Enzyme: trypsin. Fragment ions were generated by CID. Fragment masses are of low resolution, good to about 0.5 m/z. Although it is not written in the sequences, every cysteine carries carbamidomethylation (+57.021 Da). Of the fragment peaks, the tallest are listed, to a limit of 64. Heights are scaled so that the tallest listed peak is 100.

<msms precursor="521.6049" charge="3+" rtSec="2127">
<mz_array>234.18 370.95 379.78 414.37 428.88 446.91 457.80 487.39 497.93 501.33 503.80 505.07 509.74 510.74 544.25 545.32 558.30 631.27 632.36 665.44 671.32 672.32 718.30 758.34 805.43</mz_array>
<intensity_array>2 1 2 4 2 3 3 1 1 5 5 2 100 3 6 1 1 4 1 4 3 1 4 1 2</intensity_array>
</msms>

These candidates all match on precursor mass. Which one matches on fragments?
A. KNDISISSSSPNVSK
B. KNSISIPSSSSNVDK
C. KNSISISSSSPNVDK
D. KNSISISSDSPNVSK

A = KNDISISSSSPNVSK.

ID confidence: 99%
Fragment annotation: 544.25 [y5] | 631.27 [y6] | 718.30 [y7] | 446.91 [y9(2+)] | 671.32 [b6] | 758.34 [b7] | 665.44 [b13(2+)] | 414.37 [b8-H2O(2+)] | 457.80 [b9-H2O(2+)] | 501.33 [b10-H2O(2+)] | 545.32 [y5 iso1] | 632.36 [y6 iso1] | 672.32 [b6 iso1]